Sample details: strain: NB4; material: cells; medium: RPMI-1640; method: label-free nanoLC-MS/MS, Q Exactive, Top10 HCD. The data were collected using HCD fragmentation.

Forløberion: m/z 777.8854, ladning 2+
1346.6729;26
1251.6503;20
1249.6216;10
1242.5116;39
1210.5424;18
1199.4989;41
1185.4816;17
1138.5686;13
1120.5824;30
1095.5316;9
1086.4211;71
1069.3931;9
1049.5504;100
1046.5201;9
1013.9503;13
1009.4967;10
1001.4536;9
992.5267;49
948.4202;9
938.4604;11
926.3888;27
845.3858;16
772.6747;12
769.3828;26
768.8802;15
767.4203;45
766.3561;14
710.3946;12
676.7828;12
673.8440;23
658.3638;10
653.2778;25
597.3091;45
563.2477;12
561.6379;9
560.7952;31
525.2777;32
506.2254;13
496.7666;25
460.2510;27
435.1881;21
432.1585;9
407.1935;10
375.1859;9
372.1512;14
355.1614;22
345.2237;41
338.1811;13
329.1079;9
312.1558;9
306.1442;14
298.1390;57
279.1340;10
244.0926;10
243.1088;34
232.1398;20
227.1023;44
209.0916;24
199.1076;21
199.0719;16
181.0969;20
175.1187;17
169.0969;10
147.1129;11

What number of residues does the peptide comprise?
Its length is 15 residues.

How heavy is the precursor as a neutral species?
1553.756 Da, obtained as 2 × (m/z − 1.00728).

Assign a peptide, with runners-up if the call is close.
1) (pyro)-QPPEAGPQGLHDLGR (confident, 99%)

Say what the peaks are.
175.1187 y1
232.1398 y2
345.2237 y3
460.2510 y4
597.3091 y5
710.3946 y6
767.4203 y7
992.5267 y9
496.7666 y9++
1049.5504 y10
525.2777 y10++
1120.5824 y11
560.7952 y11++
1249.6216 y12
1346.6729 y13
673.8440 y13++
209.0916 b2
306.1442 b3
435.1881 b4
506.2254 b5
563.2477 b6
845.3858 b9
1210.5424 b12
181.0969 a2
407.1935 a4
768.8802 p-H2O++
199.1076 int PE-CO
227.1023 int PE
298.1390 int PEA
355.1614 int PEAG
769.3828 p-H2O++ isotope
Apparently also in the isolation window: ADQGVC(cam)C(cam)IDEFDK, 2+, precursor 778.82. Ions: y1 147.1129, b4 372.1512, y5 653.2778, y6 766.3561, y7 926.3888, y8 1086.4211, y10 1242.5116